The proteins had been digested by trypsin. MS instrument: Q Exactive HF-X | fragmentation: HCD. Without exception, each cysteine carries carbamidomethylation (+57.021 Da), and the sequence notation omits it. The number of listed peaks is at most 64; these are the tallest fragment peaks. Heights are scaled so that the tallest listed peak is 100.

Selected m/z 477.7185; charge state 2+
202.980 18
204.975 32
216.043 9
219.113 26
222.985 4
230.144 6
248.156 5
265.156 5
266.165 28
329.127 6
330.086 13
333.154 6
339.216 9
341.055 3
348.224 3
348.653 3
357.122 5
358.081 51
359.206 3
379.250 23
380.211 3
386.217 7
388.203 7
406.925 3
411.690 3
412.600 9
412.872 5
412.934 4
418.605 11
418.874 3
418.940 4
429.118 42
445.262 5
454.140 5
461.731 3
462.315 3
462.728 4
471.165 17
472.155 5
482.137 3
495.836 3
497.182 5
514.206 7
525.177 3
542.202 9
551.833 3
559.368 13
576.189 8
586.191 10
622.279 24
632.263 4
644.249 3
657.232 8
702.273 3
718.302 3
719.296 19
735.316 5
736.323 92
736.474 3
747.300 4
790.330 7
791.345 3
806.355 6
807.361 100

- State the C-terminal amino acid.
  It is lysine (K).

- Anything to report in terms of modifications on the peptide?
  Yes (phosphorylation on Y4 and a SILAC label on K7).

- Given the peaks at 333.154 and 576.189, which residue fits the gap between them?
  Observed 243.035, residue mass 243.030, matched to tyrosine (Y) with phosphorylation.

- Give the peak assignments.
  y2 (266.165) | y3 (379.250) | y4 (622.279) | y5 (736.323) | y6 (807.361) | b2 (219.113) | b3 (333.154) | b4 (576.189) | y2-H2O (248.156) | y5-NH3 (719.296) | y6-NH3 (790.330) | int(Y(ph)I-CO) (329.127) | int(NY(ph)-CO) (330.086) | int(Y(ph)I) (357.122) | int(NY(ph)) (358.081) | int(ANY(ph)) (429.118) | int(NY(ph)I) (471.165) | int(ANY(ph)I) (542.202) | int(NY(ph)ID) (586.191) | imm. Y(ph) (216.043)

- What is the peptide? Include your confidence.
  FANY(ph)IDK(+4)
Estimated probability: 0.99
Competing matches: nothing close

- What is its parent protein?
  Vimentin (VIM, P08670), residues 114 to 120.